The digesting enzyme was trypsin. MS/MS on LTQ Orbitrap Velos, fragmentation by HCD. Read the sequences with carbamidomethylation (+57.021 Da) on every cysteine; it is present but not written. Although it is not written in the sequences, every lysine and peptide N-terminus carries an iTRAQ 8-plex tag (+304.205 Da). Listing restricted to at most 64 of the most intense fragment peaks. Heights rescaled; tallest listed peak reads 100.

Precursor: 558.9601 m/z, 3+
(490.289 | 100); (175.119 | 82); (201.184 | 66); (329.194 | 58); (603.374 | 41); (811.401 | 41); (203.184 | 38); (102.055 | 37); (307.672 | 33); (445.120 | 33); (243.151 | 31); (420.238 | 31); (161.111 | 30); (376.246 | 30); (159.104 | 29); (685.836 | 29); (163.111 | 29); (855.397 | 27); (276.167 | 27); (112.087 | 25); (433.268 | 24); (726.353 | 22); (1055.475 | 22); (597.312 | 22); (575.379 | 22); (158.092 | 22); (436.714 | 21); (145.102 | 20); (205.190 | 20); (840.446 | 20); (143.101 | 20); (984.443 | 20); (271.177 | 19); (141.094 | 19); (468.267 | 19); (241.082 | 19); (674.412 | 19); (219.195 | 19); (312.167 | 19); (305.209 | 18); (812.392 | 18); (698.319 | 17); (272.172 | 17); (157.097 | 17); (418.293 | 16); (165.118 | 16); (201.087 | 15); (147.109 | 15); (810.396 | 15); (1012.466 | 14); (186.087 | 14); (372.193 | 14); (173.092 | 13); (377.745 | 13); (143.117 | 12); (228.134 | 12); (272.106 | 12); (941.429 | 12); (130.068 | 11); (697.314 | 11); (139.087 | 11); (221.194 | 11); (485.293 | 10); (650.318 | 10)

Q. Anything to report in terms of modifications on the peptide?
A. Negative.

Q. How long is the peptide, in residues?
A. The peptide is 13 residues long.

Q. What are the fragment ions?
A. y1+ +R = 175.119 | y2+ +P = 272.172 | y3+ +G = 329.194 | y4+ +R = 485.293 | y4++ = 243.151 | y5++ +E = 307.672 | y6++ +E = 372.193 | y7++ +E = 436.714 | y12++ = 650.318 | b1+ +A = 376.246 | b2+ +G = 433.268 | b3+ +G = 490.289 | b4+ +L = 603.374 | b5+ +A = 674.412 | y1-NH3+ = 158.092 | y3-NH3+ = 312.167 | y4-NH3+ = 468.267 | y5-NH3+ = 597.312 | y6-NH3+ = 726.353 | y7-NH3+ = 855.397 | y8-NH3+ = 984.443 | y9-NH3+ = 1055.475 | a4+ = 575.379 | int(AE-CO) = 173.092 | int(AE) = 201.087 | int(GGL) = 228.134 | imm. E = 102.055 | imm. R-NH3 = 112.087 | cleaved tag = 305.209

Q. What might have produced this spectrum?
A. AGGLAEEEERGPR (firm, 99%)

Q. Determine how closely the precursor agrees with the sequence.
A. Theoretical m/z = 558.9619, thus error = -3.3 ppm.

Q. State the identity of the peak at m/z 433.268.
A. m/z 433.268 is identified as b2+, representing the first 2 residues (AG), charge 1+.